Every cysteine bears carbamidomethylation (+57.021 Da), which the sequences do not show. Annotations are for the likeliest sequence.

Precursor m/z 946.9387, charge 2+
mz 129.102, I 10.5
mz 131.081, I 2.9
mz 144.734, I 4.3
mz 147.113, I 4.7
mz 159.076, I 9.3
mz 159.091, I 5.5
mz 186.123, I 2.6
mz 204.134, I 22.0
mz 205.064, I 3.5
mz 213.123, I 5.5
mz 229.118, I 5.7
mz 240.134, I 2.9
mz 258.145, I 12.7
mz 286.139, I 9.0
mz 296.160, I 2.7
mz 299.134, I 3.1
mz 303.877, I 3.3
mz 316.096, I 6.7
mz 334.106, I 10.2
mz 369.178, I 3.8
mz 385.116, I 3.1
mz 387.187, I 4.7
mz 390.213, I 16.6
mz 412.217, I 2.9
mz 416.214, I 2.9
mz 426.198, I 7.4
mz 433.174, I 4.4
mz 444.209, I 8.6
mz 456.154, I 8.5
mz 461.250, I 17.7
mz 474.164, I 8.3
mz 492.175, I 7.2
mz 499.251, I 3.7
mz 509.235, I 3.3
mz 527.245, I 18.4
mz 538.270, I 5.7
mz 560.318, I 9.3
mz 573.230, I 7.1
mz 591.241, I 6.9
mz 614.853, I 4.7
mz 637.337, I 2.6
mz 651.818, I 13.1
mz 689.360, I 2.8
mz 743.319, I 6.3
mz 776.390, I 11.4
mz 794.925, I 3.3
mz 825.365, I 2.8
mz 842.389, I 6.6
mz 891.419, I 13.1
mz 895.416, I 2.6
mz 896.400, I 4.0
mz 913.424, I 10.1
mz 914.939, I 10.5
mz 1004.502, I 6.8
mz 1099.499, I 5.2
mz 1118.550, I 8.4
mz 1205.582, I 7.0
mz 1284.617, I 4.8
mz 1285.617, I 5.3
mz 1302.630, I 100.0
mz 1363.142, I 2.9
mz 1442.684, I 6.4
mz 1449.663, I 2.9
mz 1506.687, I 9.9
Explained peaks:
| m/z | ion |
|---|---|
| 129.102 | y1-H2O |
| 131.081 | a2 |
| 147.113 | y1 |
| 159.076 | b2 |
| 159.091 | immonium W |
| 186.123 | y2-H2O |
| 204.134 | y2 |
| 205.064 | internal GM[Oxidation] |
| 229.118 | internal VE |
| 240.134 | b3-H2O |
| 258.145 | b3 |
| 286.139 | internal VEG |
| 299.134 | internal PSN |
| 316.096 | internal EGM[Oxidation]-H2O |
| 334.106 | internal EGM[Oxidation] |
| 369.178 | b4-H2O |
| 387.187 | b4 |
| 390.213 | y3 |
| 412.217 | internal PSNL |
| 416.214 | a5 |
| 426.198 | b5-H2O |
| 433.174 | internal VEGM[Oxidation] |
| 444.209 | b5 |
| 461.250 | y4 |
| 527.245 | b6-CH4SO |
| 560.318 | y5 |
| 573.230 | b6-H2O |
| 591.241 | b6 |
| 651.818 | y12++ |
| 689.360 | y6 |
| 776.390 | y7 |
| 891.419 | y8 |
| 914.939 | p-CH4SO++ |
| 1004.502 | y9 |
| 1118.550 | y10 |
| 1205.582 | y11 |
| 1284.617 | y12-H2O |
| 1285.617 | y12-H2O isotope |
| 1302.630 | y12 |
| 1442.684 | y14-CH4SO |
| 1449.663 | y13 |
| 1506.687 | y14 |
Top candidate: SAVEGM[Oxidation]PSNLDSEVAWGK
Confidence: 99%
Other candidates: n/a
Theoretical neutral mass: 1891.8622 Da | Intensity explained: 80% | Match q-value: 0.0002 | Order not shown by the fragments: S1-A2

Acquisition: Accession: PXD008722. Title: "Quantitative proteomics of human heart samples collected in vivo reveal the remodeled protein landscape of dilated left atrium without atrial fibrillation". Source species: Homo sapiens. Proteins were proteolysed with trypsin. Precursors were fragmented using HCD; instrument: Q Exactive.